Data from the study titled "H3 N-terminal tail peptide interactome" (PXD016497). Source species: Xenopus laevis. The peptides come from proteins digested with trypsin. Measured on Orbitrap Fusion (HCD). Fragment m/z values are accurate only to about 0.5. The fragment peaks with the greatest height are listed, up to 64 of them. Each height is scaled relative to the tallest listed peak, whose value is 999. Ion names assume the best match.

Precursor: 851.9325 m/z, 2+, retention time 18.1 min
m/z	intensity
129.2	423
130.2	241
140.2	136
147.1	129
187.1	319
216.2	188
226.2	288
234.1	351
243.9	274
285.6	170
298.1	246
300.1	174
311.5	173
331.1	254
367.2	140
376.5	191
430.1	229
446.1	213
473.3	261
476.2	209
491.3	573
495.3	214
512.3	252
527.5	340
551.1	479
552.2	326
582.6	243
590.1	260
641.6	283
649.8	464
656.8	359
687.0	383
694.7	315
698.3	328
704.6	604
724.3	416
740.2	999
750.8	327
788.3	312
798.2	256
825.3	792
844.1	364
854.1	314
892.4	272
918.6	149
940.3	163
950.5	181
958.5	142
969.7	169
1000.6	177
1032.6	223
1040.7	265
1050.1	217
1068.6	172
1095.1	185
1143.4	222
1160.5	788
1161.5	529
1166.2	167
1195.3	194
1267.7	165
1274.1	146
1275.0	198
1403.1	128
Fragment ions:
y1 +K 147.1
y2 +S 234.1
y4 +KE 491.3
y10 1160.5
y12^2 +NI 694.7
b2 +VS 187.1
b4 +EN 430.1
y1-H2O 129.2
y2-H2O 216.2
y4-H2O 473.3
b3-H2O 298.1
y10 isotope 1161.5
Proposed peptide: VSENIENNVNVKESK
Est. probability: 99%
Precursor mass error: -1.7 ppm
Backbone bonds with an ion: 7 of 14
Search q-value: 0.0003
Organism: Xenopus laevis
Measured neutral mass: 1701.850 Da
Residues whose order the peaks leave open: V1-S2, E6-V11, K12-E13